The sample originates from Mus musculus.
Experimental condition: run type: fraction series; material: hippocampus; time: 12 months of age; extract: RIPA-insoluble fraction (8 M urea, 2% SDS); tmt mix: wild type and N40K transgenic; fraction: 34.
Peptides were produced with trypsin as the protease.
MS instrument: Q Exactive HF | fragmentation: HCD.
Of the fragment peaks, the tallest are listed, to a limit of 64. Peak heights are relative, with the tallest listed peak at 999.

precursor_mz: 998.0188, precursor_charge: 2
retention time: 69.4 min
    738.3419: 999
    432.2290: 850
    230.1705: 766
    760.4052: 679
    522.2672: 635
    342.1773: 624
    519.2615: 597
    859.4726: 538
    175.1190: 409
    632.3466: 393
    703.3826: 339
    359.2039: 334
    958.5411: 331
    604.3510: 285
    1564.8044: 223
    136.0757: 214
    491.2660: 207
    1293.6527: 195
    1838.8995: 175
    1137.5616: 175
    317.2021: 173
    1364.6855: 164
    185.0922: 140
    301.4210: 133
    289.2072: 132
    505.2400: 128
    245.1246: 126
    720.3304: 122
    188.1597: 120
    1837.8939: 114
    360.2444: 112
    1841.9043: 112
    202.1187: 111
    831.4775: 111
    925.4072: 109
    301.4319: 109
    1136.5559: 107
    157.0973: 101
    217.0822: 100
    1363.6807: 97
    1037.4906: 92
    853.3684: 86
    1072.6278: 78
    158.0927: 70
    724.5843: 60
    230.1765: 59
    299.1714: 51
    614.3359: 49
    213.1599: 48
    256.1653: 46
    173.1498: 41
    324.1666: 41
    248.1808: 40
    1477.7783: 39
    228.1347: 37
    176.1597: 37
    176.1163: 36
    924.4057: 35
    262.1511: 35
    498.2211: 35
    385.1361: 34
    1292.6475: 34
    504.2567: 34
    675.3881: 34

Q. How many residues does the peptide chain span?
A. Length: 17 residues.

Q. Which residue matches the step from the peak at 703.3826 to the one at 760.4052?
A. It works out to 57.0226, which fits glycine (G) (residue mass 57.0215).

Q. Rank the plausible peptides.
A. (tmt)-SDSLAGVVIADSEYPSR
P(correct): 99%

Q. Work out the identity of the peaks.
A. y1+ 175.1190, y2+ 262.1511, y3+ 359.2039, y4+ 522.2672, y6+ 738.3419, y7+ 853.3684, y8+ 924.4057, y9+ 1037.4906, y10+ 1136.5559, y12+ 1292.6475, y13+ 1363.6807, b1+ 317.2021, b2+ 432.2290, b3+ 519.2615, b4+ 632.3466, b5+ 703.3826, b6+ 760.4052, b7+ 859.4726, b8+ 958.5411, y1-NH3+ 158.0927, y2-NH3+ 245.1246, y3-NH3+ 342.1773, y4-H2O+ 504.2567, y4-NH3+ 505.2400, y6-H2O+ 720.3304, b4-H2O+ 614.3359, a1+ 289.2072, a3+ 491.2660, a4+ 604.3510, a5+ 675.3881, a7+ 831.4775, GV internal 157.0973, PS internal 185.0922, VI internal 213.1599, SE internal 217.0822, AGV internal 228.1347, GVV internal 256.1653, Imm-Y 136.0757, intact tag 230.1705